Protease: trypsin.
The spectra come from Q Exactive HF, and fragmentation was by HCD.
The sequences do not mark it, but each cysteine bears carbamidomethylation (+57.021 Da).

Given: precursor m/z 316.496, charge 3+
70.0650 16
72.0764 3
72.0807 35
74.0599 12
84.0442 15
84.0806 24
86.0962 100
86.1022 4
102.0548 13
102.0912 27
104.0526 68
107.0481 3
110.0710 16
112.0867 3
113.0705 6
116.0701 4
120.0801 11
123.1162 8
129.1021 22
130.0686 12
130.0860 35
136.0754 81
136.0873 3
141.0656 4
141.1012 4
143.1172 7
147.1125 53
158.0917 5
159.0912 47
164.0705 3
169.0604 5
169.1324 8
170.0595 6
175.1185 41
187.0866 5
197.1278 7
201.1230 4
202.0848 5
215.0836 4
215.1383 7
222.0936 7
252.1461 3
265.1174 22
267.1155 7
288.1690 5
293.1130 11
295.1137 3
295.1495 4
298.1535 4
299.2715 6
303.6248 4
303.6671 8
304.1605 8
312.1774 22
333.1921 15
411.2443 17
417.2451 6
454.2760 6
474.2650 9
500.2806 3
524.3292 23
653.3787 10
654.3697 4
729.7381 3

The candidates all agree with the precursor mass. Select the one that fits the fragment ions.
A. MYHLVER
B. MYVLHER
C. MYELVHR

C, i.e. MYELVHR.

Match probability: 98%
Peak labels: immonium L/I = 86.0962; immonium Y = 136.0754; immonium M = 104.0526; y1 = 175.1185; immonium V = 72.0807; y4 = 524.3292; y2 = 312.1774; internal-YE-CO = 265.1174; y3 = 411.2443; immonium H = 110.0710; immonium E-H2O = 84.0442; immonium E = 102.0548; internal-YE = 293.1130; y5 = 653.3787; a2 = 267.1155; y1-NH3 = 158.0917; y2-NH3 = 295.1495; immonium R-NH3 = 112.0867; b2 = 295.1137